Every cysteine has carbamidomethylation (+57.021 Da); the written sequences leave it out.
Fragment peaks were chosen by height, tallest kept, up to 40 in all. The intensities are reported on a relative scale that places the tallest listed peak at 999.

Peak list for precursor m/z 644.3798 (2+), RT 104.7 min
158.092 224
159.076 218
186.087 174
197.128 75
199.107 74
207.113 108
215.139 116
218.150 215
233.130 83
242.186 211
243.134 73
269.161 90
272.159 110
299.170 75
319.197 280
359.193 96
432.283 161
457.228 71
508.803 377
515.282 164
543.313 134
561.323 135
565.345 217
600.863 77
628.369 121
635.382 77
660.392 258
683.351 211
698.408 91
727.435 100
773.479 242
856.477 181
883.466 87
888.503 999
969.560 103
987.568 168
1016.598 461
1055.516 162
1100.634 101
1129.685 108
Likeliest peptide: SALKDIVELTAK (confidence 99%)
Modified residues: none | Theoretical neutral mass: 1286.7446 Da | Precursor error: +0.4 ppm | Share of listed intensity explained: 74% | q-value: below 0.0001 | From protein: RNA-binding protein KhpA (khpA, O66524) | Position in protein: 2-13
Annotated peaks:
- y8+, 888.503
- y9+, 1016.598
- y9++, 508.803
- y3+, 319.197
- y6+, 660.392
- y7+, 773.479
- b2+, 159.076
- y10++, 565.345
- y2+, 218.150
- internal LK, 242.186
- b8+, 856.477
- b5+, 515.282
- y4+, 432.283
- y5+, 561.323
- y5-H2O+, 543.313
- b6+, 628.369
- internal LT, 215.139
- b3+, 272.159
- y10+, 1129.685
- b9+, 969.560
- b7+, 727.435
- y11++, 600.863
- internal LT-H2O, 197.128
- internal EL, 243.134
- internal DIVE, 457.228

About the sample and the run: Source species: Aquifex aeolicus. Conditions of this sample: strain: VF5; material: cells; medium: SME mineral medium with thiosulfate under H2/CO2; time: late exponential phase; extract: total protein extract (5% SDS), S-Trap digestion. Proteins were proteolysed with trypsin. Spectra were acquired by HCD fragmentation; the instrument was Q Exactive.